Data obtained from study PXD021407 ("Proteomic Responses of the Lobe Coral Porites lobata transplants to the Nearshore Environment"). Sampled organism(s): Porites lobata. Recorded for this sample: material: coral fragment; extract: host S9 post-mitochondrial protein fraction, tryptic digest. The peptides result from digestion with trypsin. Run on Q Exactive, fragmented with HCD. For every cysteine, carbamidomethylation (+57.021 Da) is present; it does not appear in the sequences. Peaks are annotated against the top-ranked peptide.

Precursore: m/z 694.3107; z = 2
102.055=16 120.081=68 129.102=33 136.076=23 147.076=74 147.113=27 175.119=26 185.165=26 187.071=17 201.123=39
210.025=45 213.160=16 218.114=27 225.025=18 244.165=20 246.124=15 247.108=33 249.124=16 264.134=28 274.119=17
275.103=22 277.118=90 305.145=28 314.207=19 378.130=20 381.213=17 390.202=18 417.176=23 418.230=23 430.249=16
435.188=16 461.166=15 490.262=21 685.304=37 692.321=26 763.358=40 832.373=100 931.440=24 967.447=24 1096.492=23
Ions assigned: y1 +R (175.119); y4 +VSE (490.262); y6 +SD (692.321); y7 +A (763.358); y9 +GF (967.447); y10 +E (1096.492); b2-18 (274.119); b2-17 (275.103); b4-17 (461.166); a2 (264.134); p-18^2+ (685.304); imm. E (102.055); imm. F (120.081); imm. Y (136.076)
Proposed sequence: QYEGFASDVSER (secure)
Molecular formula: C59H86N16O23; Theoretical neutral mass: 1386.6052 Da; Precursor mass error: +1.2 ppm